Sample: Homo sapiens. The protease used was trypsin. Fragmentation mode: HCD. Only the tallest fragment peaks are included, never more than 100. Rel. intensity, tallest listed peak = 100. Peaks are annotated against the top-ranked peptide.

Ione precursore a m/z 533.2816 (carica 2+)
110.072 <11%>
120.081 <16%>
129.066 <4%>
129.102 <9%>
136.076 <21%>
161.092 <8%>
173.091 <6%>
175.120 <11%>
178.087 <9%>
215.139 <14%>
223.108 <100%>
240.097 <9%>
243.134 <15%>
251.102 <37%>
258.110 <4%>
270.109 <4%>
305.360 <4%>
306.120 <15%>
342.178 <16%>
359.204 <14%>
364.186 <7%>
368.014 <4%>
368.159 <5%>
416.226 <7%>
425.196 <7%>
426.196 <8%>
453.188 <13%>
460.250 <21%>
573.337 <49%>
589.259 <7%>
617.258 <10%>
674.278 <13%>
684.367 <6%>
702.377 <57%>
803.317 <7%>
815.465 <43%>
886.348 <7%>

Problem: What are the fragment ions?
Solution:
- 136.076: imm Y
- 175.120: y1
- 215.139: internal IT
- 223.108: a2
- 243.134: internal LE
- 251.102: b2
- 342.178: y3-17
- 359.204: y3
- 364.186: b3
- 460.250: y4
- 573.337: y5
- 684.367: y6-18
- 702.377: y6
- 815.465: y7

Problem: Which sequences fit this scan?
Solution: {"SYLEITPSR": "99%"}

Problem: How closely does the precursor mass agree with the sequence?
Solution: A theoretical m/z of 533.2824 puts the error at -1.5 ppm.

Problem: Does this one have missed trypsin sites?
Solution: It has none.